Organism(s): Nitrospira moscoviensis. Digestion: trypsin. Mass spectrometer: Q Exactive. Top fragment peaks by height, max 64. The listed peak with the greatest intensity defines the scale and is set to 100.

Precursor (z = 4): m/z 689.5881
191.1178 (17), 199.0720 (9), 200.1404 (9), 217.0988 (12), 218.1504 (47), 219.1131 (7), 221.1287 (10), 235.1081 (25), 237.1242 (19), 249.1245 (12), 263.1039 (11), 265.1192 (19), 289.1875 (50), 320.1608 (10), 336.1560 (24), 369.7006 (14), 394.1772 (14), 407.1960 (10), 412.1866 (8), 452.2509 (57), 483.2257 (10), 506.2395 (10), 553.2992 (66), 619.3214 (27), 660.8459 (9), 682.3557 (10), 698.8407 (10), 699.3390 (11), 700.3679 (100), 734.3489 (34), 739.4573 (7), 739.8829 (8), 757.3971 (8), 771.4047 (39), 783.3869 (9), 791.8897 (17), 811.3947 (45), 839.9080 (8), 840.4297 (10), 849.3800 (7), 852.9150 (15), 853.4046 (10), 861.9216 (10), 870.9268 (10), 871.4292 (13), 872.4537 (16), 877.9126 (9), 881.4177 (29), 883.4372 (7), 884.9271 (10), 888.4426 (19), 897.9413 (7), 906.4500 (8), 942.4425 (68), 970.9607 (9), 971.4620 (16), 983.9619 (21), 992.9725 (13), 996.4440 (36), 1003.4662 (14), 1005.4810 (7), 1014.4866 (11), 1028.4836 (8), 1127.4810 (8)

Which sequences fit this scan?
1) FDSRFLDDMLRVSWDTAFTYAAK (confidence 98%)

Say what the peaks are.
218.1504,y2
289.1875,y3
452.2509,y4
553.2992,y5
700.3679,y6
771.4047,y7
872.4537,y8
263.1039,b2
506.2395,b4
881.4177,b7
996.4440,b8
1127.4810,b9
698.8407,b11^2
791.8897,b13^2
884.9271,b14^2
942.4425,b15^2
992.9725,b16^2
1028.4836,b17^2
200.1404,y2-H2O
682.3557,y6-H2O
983.9619,b16-H2O^2
235.1081,a2
191.1178,internal AF-CO
219.1131,internal AF
221.1287,internal FT-CO
237.1242,internal TY-CO
249.1245,internal FT
265.1192,internal TY
320.1608,internal TAF
336.1560,internal TYA
394.1772,internal FTY-H2O
407.1960,internal TYAA
412.1866,internal FTY
483.2257,internal AFTY
699.3390,b11^2+i